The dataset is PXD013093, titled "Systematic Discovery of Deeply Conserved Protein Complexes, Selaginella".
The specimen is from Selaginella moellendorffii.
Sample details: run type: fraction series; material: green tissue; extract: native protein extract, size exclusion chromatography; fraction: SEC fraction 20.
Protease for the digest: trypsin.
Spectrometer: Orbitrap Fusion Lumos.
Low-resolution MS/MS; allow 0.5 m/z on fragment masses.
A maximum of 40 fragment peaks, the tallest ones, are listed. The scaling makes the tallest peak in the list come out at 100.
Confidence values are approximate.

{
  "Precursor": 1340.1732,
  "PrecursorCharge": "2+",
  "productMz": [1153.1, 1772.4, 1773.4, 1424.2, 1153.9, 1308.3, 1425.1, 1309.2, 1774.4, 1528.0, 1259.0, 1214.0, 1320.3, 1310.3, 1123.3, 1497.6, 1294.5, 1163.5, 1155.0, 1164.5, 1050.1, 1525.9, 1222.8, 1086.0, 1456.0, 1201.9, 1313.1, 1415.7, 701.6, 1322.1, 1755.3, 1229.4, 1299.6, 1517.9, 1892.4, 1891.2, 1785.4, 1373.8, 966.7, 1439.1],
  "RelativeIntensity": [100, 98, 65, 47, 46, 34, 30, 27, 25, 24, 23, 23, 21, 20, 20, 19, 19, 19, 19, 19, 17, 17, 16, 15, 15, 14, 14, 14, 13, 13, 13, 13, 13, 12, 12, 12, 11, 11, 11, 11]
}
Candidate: GGYPLM(ox)IM(ox)AEEIEQEALATLVVNR
Confidence: 0.90
PTMs: oxidation on M6 and oxidation on M8; Calculated monoisotopic mass: 2678.3295 Da; Mass error: +0.9 ppm; Matched intensity: 25%; Measured neutral mass: 2678.332 Da
What each peak is:
y6	701.6
b9	966.7
y10	1086.0
y20++	1153.1
y21++	1201.9
y11	1214.0
y13-NH3	1439.1
y13	1456.0
y16	1785.4
b17-NH3	1891.2
b17-NH3 isotope	1892.4